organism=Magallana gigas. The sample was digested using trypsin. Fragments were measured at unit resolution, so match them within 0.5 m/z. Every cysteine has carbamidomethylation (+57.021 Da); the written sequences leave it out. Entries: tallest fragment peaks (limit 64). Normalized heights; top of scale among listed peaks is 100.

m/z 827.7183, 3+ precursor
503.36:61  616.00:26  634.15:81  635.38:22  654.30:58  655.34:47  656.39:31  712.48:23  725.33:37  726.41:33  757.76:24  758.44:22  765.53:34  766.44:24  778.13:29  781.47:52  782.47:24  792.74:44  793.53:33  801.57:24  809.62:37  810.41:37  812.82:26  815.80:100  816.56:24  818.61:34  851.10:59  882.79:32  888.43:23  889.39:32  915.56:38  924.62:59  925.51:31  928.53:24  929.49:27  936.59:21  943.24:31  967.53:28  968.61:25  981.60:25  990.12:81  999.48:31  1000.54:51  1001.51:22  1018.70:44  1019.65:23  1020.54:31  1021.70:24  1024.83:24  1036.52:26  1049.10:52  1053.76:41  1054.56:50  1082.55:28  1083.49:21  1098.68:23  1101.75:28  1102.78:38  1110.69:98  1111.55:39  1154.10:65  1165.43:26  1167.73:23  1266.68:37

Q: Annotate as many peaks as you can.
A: 503.36 -> y5+, 634.15 -> y6+, 757.76 -> b13++, 781.47 -> y7+, 782.47 -> y7+ M+1, 851.10 -> b14++, 889.39 -> y15++ or b8-H2O+, 924.62 -> b15++, 967.53 -> y8+, 990.12 -> b16++, 1018.70 -> b17++, 1020.54 -> b9+, 1021.70 -> b9+ M+1, 1082.55 -> y9+, 1083.49 -> y9+ M+1, 1101.75 -> b19-H2O++, 1102.78 -> y19++, 1110.69 -> b19++, 1154.10 -> b20++

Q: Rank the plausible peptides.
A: {"NYVAKEDSLESYDWFMGALSR": "99%"}

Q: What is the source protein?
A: Tyrosine-protein kinase (A0A8W8L0R2), residues 119 to 139 (shared; other genes: 2).

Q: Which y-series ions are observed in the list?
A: y5, y6, y7, y8, y9 and y19.

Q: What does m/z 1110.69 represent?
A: m/z 1110.69 = b19++; the first 19 residues (NYVAKEDSLESYDWFMGAL), charge 2+.